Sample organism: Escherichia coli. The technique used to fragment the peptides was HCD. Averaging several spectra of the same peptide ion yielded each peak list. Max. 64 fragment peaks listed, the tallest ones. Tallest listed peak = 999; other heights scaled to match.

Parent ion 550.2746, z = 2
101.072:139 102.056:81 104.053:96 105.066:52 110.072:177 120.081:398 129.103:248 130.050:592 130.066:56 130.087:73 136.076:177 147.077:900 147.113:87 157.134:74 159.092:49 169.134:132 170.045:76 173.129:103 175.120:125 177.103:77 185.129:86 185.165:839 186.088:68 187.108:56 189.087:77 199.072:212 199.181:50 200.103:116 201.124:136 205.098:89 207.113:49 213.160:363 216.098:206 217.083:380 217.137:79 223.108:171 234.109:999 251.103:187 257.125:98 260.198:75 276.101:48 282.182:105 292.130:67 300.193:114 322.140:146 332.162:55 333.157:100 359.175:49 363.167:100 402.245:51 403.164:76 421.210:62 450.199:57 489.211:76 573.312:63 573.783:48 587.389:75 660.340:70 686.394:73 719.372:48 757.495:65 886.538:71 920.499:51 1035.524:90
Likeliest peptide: IVSYAQGFSQ
Confidence in the match: 99%
Formula: C50H74N12O16; Calculated monoisotopic mass: 1098.5346 Da; Matched intensity: 68%; Backbone bonds with an ion: 5 of 9; Protein match: 6-phosphogluconate dehydrogenase, decarboxylating (gnd, P00350); Taxon: Escherichia coli; Residues the ladder does not order: I1-V2, Y4-G7
Peak labels:
101.072 139 Q immonium
102.056 81 n/a
104.053 96 n/a
105.066 52 n/a
110.072 177 n/a
120.081 398 F immonium
129.103 248 n/a
130.050 592 y1-NH3
130.066 56 n/a
130.087 73 n/a
136.076 177 Y immonium
147.077 900 y1
147.113 87 n/a
157.134 74 n/a
159.092 49 n/a
169.134 132 n/a
170.045 76 n/a
173.129 103 n/a
175.120 125 n/a
177.103 77 int. GF-CO
185.129 86 n/a
185.165 839 a2
186.088 68 int. QG
187.108 56 int. VS
189.087 77 n/a
199.072 212 n/a
199.181 50 n/a
200.103 116 int. AQ
201.124 136 n/a
205.098 89 int. GF
207.113 49 n/a
213.160 363 b2
216.098 206 y2-H2O
217.083 380 y2-NH3
217.137 79 n/a
223.108 171 int. SY-CO
234.109 999 y2
251.103 187 int. SY
257.125 98 int. AQG
260.198 75 n/a
276.101 48 n/a
282.182 105 b3-H2O
292.130 67 int. GFS
300.193 114 b3
322.140 146 int. SYA
332.162 55 n/a
333.157 100 int. QGF
359.175 49 n/a
363.167 100 y3-H2O
402.245 51 n/a
403.164 76 n/a
421.210 62 int. VSYA
450.199 57 int. SYAQ
489.211 76 n/a
573.312 63 n/a
573.783 48 n/a
587.389 75 n/a
660.340 70 n/a
686.394 73 n/a
719.372 48 b7
757.495 65 n/a
886.538 71 n/a
920.499 51 n/a
1035.524 90 n/a